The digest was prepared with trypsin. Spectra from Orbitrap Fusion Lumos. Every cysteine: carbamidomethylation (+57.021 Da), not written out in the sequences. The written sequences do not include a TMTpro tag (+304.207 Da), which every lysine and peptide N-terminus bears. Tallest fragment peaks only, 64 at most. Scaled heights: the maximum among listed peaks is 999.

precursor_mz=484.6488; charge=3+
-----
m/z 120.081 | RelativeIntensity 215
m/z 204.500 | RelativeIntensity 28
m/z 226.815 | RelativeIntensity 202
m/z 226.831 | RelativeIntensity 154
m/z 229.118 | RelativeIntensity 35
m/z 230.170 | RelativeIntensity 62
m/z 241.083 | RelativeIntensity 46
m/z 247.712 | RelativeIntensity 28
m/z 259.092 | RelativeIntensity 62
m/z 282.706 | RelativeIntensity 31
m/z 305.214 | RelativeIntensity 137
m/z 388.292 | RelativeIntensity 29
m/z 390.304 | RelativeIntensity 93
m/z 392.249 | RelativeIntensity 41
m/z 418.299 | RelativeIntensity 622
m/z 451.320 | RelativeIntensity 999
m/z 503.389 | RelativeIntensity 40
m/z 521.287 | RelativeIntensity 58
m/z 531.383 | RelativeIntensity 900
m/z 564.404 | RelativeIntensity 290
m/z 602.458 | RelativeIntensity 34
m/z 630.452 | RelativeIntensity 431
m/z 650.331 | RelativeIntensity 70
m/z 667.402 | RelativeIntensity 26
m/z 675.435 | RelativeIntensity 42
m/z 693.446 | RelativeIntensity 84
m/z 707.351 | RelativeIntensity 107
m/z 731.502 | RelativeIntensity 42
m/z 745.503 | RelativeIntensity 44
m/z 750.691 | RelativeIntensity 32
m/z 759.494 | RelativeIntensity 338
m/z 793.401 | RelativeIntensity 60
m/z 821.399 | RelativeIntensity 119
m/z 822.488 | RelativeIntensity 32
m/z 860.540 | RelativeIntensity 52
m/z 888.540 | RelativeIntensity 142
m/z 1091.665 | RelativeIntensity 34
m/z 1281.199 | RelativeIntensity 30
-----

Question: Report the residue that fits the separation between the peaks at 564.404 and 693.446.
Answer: A gap of 129.042 fits glutamate (E), residue mass 129.043.

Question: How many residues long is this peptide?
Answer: 7 amino acid residues.

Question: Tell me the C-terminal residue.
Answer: The residue is lysine (K).

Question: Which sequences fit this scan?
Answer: LIVEEIK
Confidence: 0.99

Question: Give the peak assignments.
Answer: y1 (451.320) | y2 (564.404) | y2++ (282.706) | y3 (693.446) | y4 (822.488) | b1 (418.299) | b2 (531.383) | b3 (630.452) | b4 (759.494) | b5 (888.540) | y3-H2O (675.435) | a1 (390.304) | a2 (503.389) | a3 (602.458) | a4 (731.502) | a5 (860.540) | VE internal (229.118) | EE-H2O internal (241.083) | EE internal (259.092) | cleaved tag (305.214)

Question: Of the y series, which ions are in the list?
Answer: y1, y2, y3 and y4.

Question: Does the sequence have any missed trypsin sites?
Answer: No.